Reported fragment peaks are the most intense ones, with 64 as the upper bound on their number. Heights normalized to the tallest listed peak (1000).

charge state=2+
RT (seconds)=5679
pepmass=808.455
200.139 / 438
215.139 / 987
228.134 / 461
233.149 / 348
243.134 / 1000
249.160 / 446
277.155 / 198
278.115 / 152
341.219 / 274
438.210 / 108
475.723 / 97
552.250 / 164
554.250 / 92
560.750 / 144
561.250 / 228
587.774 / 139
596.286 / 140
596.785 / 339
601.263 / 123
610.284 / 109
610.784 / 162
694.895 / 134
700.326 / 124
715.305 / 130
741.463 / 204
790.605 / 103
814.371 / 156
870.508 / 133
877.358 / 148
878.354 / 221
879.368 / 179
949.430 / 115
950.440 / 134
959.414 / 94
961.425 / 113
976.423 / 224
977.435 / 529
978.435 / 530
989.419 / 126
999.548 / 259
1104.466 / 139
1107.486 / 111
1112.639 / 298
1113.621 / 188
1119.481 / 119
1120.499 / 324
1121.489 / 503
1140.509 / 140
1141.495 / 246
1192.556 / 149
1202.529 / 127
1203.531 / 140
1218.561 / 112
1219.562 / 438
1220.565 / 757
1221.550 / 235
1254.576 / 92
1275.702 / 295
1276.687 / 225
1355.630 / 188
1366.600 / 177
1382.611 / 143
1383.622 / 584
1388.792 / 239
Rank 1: NILYLEEPVREIK
P(correct): 0.99
PTMs: none
Molecular formula: C74H122N18O22
Theoretical neutral mass: 1614.8981 Da
Share of listed intensity explained: 17%
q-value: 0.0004
Peak annotations: 200.139 a(2); 228.134 b(2); 341.219 b(3); 694.895 y(11)^2+; 741.463 y(6); 870.508 y(7); 999.548 y(8); 1112.639 y(9); 1275.702 y(10); 1388.792 y(11)

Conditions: Taxon: Streptococcus pneumoniae D39. Recorded for this sample: strain: D39; material: cell lysate; medium: C+Y medium; time: exponential phase (OD600 0.2); extract: GFP-Trap pull-down. The proteins had been digested by trypsin. The measurements were made on Orbitrap Exploris 480.